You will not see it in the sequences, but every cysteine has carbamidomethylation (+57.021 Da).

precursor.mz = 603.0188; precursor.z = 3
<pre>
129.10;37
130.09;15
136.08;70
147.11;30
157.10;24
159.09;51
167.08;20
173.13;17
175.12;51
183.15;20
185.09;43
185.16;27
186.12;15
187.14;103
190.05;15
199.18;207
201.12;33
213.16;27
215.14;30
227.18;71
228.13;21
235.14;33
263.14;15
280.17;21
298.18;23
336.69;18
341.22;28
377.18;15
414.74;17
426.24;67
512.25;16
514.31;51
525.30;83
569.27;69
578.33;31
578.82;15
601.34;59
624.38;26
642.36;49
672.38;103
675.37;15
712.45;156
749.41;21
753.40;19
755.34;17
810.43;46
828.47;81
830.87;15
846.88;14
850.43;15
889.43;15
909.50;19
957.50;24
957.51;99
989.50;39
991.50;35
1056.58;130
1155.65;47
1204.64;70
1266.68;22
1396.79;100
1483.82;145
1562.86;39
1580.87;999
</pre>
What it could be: {"LIPSLQVVEGVASPNKR": 0.99}
Intensity explained: 71% | Cleavages seen: 12 of 16 | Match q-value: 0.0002 | Order taken from the database: G10-V11, P14-K16
Matched peaks:
129.10	int GV-28
157.10	int GV
167.08	int PS-18
173.13	int SL-28
175.12	y1
185.09	int PS
199.18	a2
201.12	int SL
227.18	b2
228.13	int QV
280.17	int IPS-18
298.18	int IPS
336.69	y6^2+
341.22	int LQV
414.74	y8^2+
426.24	int PSLQ
514.31	y4
525.30	int PSLQV
578.33	y11^2+
601.34	y5
642.36	y12^2+
672.38	y6
828.47	y8
957.51	y9
1056.58	y10
1155.65	y11
1266.68	y12-17
1396.79	y13
1483.82	y14
1562.86	y15-18
1580.87	y15

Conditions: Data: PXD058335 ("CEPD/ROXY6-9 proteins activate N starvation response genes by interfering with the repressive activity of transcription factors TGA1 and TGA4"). Sample source (organism): Arabidopsis thaliana. Cleavage enzyme: trypsin. Instrument | Q Exactive HF. Fragment m/z values are singly charged equivalents where a charge could be assigned, and as recorded otherwise.